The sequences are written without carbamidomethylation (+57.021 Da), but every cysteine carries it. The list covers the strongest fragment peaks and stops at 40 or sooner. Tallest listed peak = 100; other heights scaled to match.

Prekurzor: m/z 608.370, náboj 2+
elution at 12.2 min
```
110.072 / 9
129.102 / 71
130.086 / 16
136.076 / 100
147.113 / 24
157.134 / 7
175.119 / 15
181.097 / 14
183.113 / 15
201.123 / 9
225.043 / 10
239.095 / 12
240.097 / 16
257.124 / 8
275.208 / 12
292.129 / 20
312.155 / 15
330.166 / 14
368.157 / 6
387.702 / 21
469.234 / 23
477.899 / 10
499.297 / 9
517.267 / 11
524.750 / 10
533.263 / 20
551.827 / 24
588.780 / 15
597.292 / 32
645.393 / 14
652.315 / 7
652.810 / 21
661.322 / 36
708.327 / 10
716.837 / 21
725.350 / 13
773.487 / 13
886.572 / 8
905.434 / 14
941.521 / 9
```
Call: ISELKAEAVKK
Certainty: almost certain, 99%
PTMs: none
Molecular formula: C54H98N14O17
Monoisotopic mass: 1214.7234 Da
Intensity explained: 32%
Bond coverage: 7 of 10
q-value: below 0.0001
Protein: Insulin-like growth factor-binding protein 5 (IGFBP5, P24593)
Protein positions: 144-154
Protein's organism: Homo sapiens
Observed mass: 1214.725 Da
Order taken from the database: A6-V9
Interpreted peaks:
ion	m/z
y1-H2O	129.102
y1-NH3	130.086
y1	147.113
b2-H2O	183.113
b2	201.123
y2	275.208
b3-H2O	312.155
b3	330.166
y10²⁺	551.827
y6	645.393
y7	773.487
y8	886.572

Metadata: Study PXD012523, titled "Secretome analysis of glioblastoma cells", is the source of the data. Origin (species): Homo sapiens. The study asks which proteins glioblastoma cells secrete under hypoxia in a PERK-dependent way. Conditioned serum-free media from LN308 cells were collected after 72 h under hypoxia or normoxia, with or without the PERK inhibitor GSK2606414, and analysed by label-free shotgun proteomics. The sample: strain: LN308 glioblastoma cell line; material: conditioned medium (secretome); medium: serum-free DMEM; extract: ethanol-precipitated proteins, tryptic digest. The peptides result from digestion with trypsin. Precursors were fragmented using HCD; instrument: Q Exactive.